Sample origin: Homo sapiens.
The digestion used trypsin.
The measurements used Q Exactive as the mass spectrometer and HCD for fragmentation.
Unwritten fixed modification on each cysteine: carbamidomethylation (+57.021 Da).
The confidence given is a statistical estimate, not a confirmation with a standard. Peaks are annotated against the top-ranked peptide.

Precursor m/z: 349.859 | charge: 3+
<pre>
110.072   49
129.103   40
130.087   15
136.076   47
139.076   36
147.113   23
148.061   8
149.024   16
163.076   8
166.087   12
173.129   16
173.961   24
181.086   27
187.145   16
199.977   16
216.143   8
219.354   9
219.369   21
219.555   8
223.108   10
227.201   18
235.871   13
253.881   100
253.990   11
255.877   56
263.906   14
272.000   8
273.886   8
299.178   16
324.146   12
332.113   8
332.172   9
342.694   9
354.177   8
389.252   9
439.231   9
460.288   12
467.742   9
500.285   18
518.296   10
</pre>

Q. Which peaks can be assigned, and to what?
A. 147.113 (y1 +K); 389.252 (y2 +K(+114.04)); 460.288 (y3 +A); 299.178 (y4²⁺ +H); 342.694 (y5²⁺ +S); 467.742 (y7²⁺ +YS); 129.103 (y1-H2O); 130.087 (y1-NH3); 110.072 (imm. H); 136.076 (imm. Y)

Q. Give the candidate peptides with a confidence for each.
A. IYSSHAK(+114.04)K - 99%

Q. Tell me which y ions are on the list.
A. y1, y2, y3, y4, y5 and y7.

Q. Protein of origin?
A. Transcription initiation factor TFIID subunit 9B (TAF9B, Q9HBM6), residues 56 to 63 (other genes whose proteins hold it: 1).

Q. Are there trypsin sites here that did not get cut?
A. Zero missed sites.

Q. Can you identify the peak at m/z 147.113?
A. What appears at m/z 147.113 is y1, namely the last residue (K), charge 1+.